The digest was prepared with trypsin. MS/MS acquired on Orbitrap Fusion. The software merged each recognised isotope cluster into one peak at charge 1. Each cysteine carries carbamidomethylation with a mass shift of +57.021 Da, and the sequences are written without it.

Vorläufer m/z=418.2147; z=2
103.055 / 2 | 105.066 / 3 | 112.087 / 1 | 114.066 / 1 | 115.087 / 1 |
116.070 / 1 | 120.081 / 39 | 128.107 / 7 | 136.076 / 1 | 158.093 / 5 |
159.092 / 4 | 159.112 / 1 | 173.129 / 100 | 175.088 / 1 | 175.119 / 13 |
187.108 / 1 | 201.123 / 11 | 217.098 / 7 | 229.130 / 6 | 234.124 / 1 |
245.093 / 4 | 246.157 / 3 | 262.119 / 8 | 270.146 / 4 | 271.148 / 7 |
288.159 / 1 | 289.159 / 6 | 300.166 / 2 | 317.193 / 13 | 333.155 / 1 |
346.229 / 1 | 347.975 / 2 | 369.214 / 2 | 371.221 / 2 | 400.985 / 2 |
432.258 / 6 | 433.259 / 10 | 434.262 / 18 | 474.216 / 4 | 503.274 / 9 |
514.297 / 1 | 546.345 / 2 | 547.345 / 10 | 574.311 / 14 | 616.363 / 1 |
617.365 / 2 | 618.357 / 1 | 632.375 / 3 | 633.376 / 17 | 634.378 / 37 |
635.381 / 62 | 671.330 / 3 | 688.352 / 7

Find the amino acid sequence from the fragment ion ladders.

The 2+ precursor at m/z 418.2147 corresponds to a neutral mass of 834.415 Da.

y ladder, starting at 19.018 for water plus a proton, read from the C-terminus:
y1 175.119: +156.101 = R
y2 246.157: +71.038 = A
y3 317.193: +71.036 = A
y4 503.274: +186.081 = W
y5 574.311: +71.037 = A
y6 688.352: +114.041 = N
MH+ - last y ion: 147.07 = F

Take a proton (1.007) as the start and read the b series from the N-terminus:
b2 262.119: +261.112 = a gap that could be F + N
b3 333.155: +71.036 = A

FNAWAAR, calculated mass 834.414 Da, is the peptide that was matched.

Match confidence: 99%
Fragment assignments:
112.09,imm R-NH3
120.08,imm F
158.09,y1-NH3
159.09,imm W
175.12,y1
229.13,y2-NH3
234.12,a2
245.09,b2-NH3
246.16,y2
262.12,b2
300.17,y3-NH3
317.19,y3
333.16,b3
503.27,y4
574.31,y5
671.33,y6-NH3
688.35,y6